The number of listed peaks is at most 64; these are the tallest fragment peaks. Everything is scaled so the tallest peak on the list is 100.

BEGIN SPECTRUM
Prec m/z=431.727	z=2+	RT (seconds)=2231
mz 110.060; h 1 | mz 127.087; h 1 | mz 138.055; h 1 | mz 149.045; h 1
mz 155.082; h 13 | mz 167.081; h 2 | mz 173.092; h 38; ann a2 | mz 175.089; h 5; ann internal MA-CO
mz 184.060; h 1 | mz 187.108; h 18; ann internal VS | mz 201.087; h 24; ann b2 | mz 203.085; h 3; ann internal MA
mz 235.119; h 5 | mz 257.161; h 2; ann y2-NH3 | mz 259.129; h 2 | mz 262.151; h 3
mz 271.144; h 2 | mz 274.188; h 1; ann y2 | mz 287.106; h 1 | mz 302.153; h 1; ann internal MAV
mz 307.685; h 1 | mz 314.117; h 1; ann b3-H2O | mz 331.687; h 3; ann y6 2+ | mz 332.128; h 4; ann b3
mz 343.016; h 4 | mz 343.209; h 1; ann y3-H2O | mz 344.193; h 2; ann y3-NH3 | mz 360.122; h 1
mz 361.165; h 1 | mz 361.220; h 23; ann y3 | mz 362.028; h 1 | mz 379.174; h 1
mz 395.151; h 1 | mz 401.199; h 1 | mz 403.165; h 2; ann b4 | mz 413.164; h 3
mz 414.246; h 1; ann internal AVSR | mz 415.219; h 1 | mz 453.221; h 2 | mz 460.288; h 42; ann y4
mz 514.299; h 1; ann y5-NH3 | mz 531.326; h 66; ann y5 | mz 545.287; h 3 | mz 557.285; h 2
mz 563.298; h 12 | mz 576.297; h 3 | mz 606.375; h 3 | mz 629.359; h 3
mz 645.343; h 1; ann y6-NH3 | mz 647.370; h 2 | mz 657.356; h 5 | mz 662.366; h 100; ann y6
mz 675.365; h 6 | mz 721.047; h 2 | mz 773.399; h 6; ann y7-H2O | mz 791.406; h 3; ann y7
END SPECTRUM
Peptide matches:
1. AEMAVSRV (confident)
PTMs: none; Formula: C35H63N11O12S; Intensity explained: 79%; Backbone bonds with an ion: 6 of 7; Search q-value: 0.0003; Protein: Uncharacterized protein KIAA0930 (KIAA0930, Q6ICG6); Location: 254-261; Observed mass: 861.439 Da; Order taken from the database: R7-V8

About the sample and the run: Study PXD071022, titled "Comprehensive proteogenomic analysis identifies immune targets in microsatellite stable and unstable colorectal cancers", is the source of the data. The sample originates from Homo sapiens. Recorded for this sample: material: primary tumor tissue (large intestine); clinical group: mucinous adenocarcinoma; extract: HLA class I peptides (W6/32 immunoprecipitation). No digest: the peptides were measured without adding a protease. MS/MS acquired on Orbitrap Ascend.